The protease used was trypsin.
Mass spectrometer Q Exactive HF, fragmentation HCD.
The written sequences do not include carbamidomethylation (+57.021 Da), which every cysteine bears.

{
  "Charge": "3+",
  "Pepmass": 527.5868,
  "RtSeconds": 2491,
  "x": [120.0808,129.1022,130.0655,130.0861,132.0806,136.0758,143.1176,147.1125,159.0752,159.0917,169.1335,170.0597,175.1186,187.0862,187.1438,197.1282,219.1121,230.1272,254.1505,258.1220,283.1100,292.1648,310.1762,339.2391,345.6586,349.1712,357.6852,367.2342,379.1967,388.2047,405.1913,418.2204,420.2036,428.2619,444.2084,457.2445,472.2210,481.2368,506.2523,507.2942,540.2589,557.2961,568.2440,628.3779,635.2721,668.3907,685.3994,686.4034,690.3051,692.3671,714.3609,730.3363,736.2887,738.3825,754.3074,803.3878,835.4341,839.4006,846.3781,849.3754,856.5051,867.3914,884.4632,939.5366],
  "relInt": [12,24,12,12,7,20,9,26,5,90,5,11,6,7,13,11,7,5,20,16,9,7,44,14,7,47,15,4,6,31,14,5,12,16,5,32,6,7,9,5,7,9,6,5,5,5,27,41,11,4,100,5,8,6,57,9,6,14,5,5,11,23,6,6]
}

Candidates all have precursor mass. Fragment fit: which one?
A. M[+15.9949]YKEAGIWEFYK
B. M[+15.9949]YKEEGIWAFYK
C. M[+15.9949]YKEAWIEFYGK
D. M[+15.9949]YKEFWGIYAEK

B, sequence M[+15.9949]YKEEGIWAFYK.

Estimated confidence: high
Peaks accounted for:
m/z 120.08: imm. F
m/z 129.10: y1-H2O
m/z 130.09: y1-NH3
m/z 136.08: imm. Y
m/z 147.11: y1
m/z 159.09: imm. W
m/z 219.11: internal AF
m/z 230.13: internal WA-CO
m/z 258.12: internal WA
m/z 283.11: a2
m/z 292.16: y2-H2O
m/z 310.18: y2
m/z 349.17: y5-NH3^2
m/z 357.69: y5^2
m/z 405.19: internal WAF
m/z 444.21: internal KEEG
m/z 457.24: y3
m/z 506.25: parent-CH4SO^3
m/z 568.24: b4
m/z 690.31: b6-CH4SO
m/z 714.36: y5
m/z 754.31: b6
m/z 803.39: b7-CH4SO
m/z 839.40: a7
m/z 849.38: b7-H2O
m/z 867.39: b7
m/z 884.46: y7